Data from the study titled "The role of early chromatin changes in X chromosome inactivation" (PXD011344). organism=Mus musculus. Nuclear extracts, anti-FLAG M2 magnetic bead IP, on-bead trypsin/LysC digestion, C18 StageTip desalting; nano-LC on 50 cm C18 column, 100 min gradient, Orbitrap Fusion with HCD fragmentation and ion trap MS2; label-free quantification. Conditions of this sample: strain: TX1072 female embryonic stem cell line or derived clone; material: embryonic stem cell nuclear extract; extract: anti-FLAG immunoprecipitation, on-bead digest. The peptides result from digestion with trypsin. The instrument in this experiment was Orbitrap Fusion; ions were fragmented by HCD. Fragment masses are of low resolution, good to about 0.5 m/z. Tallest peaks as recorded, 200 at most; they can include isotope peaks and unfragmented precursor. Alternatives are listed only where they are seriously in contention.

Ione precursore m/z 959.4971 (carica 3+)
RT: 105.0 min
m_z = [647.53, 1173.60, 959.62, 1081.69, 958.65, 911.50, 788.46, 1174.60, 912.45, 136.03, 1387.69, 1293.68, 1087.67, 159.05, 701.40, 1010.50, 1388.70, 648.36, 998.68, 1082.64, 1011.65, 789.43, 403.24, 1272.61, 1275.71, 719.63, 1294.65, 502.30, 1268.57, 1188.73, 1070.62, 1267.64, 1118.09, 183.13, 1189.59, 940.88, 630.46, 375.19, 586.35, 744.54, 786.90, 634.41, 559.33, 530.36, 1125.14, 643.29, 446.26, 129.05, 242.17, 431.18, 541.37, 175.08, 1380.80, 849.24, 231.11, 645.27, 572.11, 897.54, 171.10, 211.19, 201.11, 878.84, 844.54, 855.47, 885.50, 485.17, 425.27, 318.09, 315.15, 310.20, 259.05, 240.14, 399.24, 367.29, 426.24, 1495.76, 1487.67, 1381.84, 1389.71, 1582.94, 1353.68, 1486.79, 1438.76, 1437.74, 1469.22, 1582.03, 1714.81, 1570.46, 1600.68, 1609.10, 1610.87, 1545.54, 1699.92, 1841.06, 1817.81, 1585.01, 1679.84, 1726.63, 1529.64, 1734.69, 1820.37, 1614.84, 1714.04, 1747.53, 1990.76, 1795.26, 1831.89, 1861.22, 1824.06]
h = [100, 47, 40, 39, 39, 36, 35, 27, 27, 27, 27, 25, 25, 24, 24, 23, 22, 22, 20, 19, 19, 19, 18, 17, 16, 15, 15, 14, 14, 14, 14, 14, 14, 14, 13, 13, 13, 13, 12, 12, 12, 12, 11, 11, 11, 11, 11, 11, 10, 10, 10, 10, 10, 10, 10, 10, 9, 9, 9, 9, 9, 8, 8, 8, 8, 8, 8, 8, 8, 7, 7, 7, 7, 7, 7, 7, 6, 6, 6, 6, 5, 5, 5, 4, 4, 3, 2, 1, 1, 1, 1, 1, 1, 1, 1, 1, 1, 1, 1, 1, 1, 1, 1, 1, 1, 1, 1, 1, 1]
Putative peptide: TGVSSSHLQALWIGYSTEGLSAALASLR as its M+1 isotope - 85%
Modifications: none; Elemental formula: C127H203N35O41; Backbone bonds with an ion: 16 of 27; From protein: Protein TANC1 (Tanc1, Q0VGY8); Organism: Mus musculus; Measured neutral mass: 2875.469 Da (M+1 peak)
Peak assignments:
ion	m/z
imm(Y)	136.03
y1	175.08
b3-H2O	240.14
y3	375.19
y4	446.26
y5-H2O or b11(2+)	541.37
y5	559.33
y6	630.46
b12(2+)	634.41
y7	701.40
b14(2+)	719.63
y8	788.46
y8 iso1	789.43
b16(2+) or y24(3+)	844.54
b9	897.54
y11-NH3	1070.62
b11	1081.69
b11 iso1	1082.64
y11	1087.67
y12	1188.73
b12	1267.64
y13	1275.71
b13	1380.80
b13 iso1	1381.84
y27(2+)	1387.69
b14	1437.74
y14	1438.76
y15	1495.76
b15-H2O	1582.94